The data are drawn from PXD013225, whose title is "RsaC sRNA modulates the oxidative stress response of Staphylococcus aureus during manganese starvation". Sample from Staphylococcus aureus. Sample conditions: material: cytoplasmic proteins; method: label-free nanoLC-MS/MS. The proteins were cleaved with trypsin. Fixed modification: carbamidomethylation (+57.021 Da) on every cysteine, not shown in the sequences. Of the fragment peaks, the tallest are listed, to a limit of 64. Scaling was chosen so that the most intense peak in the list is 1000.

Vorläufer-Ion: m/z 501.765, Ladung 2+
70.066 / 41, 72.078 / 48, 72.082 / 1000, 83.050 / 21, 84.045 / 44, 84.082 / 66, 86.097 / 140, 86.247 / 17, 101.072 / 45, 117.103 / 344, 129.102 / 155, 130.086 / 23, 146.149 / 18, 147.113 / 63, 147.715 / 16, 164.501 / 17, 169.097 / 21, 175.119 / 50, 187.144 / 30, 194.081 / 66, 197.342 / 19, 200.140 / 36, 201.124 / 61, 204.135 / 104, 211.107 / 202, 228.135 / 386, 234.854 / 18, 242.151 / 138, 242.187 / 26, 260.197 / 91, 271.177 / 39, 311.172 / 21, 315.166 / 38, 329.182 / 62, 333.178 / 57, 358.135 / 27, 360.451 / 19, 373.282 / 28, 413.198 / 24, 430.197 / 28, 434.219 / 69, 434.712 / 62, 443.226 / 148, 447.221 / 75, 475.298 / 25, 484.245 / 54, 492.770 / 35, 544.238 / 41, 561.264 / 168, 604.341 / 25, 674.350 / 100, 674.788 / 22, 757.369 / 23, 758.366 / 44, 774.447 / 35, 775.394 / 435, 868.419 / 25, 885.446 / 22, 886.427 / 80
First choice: VQTLNNEGK
Match confidence: very high
Modifications: none | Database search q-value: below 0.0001 | Observed mass: 1001.515 Da | Order not shown by the fragments: V1-Q2
Assignments:
70.066 / 41 n/a, 72.078 / 48 n/a, 72.082 / 1000 imm. V, 83.050 / 21 n/a, 84.045 / 44 imm. E-H2O, 84.082 / 66 imm. K-NH3, 86.097 / 140 imm. L/I, 86.247 / 17 n/a, 101.072 / 45 imm. Q, 117.103 / 344 n/a, 129.102 / 155 y1-H2O, 130.086 / 23 y1-NH3, 146.149 / 18 n/a, 147.113 / 63 y1, 147.715 / 16 n/a, 164.501 / 17 n/a, 169.097 / 21 n/a, 175.119 / 50 n/a, 187.144 / 30 n/a, 194.081 / 66 n/a, 197.342 / 19 n/a, 200.140 / 36 a2, 201.124 / 61 n/a, 204.135 / 104 y2, 211.107 / 202 b2-NH3, 228.135 / 386 b2, 234.854 / 18 n/a, 242.151 / 138 n/a, 242.187 / 26 n/a, 260.197 / 91 n/a, 271.177 / 39 n/a, 311.172 / 21 b3-H2O, 315.166 / 38 y3-H2O, 329.182 / 62 b3, 333.178 / 57 y3, 358.135 / 27 internal NNE, 360.451 / 19 n/a, 373.282 / 28 n/a, 413.198 / 24 n/a, 430.197 / 28 y4-NH3, 434.219 / 69 n/a, 434.712 / 62 n/a, 443.226 / 148 y8-H2O^2, 447.221 / 75 y4, 475.298 / 25 n/a, 484.245 / 54 n/a, 492.770 / 35 n/a, 544.238 / 41 y5-NH3, 561.264 / 168 y5, 604.341 / 25 n/a, 674.350 / 100 y6, 674.788 / 22 n/a, 757.369 / 23 n/a, 758.366 / 44 y7-NH3, 774.447 / 35 n/a, 775.394 / 435 y7, 868.419 / 25 n/a, 885.446 / 22 y8-H2O, 886.427 / 80 y8-NH3